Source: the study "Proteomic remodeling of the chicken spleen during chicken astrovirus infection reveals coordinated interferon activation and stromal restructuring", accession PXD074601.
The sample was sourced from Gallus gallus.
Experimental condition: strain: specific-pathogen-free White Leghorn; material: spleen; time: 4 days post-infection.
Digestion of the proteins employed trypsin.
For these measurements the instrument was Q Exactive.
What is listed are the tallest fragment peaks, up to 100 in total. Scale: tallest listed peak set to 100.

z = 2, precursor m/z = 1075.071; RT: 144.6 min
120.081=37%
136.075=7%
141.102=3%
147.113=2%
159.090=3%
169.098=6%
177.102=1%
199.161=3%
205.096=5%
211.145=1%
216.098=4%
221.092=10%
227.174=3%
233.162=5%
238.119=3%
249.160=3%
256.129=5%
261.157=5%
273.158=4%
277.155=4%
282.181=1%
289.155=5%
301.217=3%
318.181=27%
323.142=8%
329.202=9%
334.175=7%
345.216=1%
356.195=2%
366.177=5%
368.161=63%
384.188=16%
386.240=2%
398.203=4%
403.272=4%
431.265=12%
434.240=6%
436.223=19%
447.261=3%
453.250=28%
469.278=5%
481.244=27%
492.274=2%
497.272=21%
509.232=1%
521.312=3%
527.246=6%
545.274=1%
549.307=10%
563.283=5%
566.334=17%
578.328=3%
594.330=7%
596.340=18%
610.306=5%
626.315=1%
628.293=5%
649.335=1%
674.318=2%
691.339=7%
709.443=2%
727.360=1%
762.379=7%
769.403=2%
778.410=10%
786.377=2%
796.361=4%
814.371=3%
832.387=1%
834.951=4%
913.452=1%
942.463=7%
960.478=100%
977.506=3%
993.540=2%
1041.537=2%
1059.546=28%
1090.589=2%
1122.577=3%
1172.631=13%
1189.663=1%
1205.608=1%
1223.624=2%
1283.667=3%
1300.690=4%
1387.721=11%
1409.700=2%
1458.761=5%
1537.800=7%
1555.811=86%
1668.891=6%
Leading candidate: YGFLLPASQIVPTAQETWK (confident)
Modified residues: none | Elemental formula: C102H153N23O28 | Calculated monoisotopic mass: 2148.1255 Da | Intensity explained: 82% | Cleavages seen: 16 of 18 | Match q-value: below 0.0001 | Observed mass: 2148.127 Da | Stretches of unproven order: P12-T13, T17-W18
Identified fragments: 147.113 (y1+), 434.240 (y3+), 563.283 (y4+), 691.339 (y5+), 762.379 (y6+), 960.478 (y8+), 1059.546 (y9+), 1172.631 (y10+), 1300.690 (y11+), 1387.721 (y12+), 1458.761 (y13+), 1555.811 (y14+), 778.410 (y14++), 1668.891 (y15+), 834.951 (y15++), 993.540 (y18++), 221.092 (b2+), 368.161 (b3+), 481.244 (b4+), 594.330 (b5+), 977.506 (b9+), 1090.589 (b10+), 1189.663 (b11+), 545.274 (y4-H2O+), 674.318 (y5-NH3+), 942.463 (y8-H2O+), 1041.537 (y9-H2O+), 1283.667 (y11-NH3+), 1537.800 (y14-H2O+), 769.403 (y14-H2O++), 453.250 (a4+), 566.334 (a5+), 141.102 (int PA-CO), 169.098 (int PA), 177.102 (int GF-CO), 205.096 (int GF), 211.145 (int LP), 216.098 (int SQ), 227.174 (int LL), 238.119 (int PAS-H2O), 256.129 (int PAS), 282.181 (int LPA), 318.181 (int GFL), 384.188 (int PASQ), 398.203 (int PTAQ), 431.265 (int GFLL), 497.272 (int PASQI), 527.246 (int PTAQE), 596.340 (int PASQIV), 628.293 (int PTAQET), 120.081 (Imm-F), 136.075 (Imm-Y), 159.090 (Imm-W)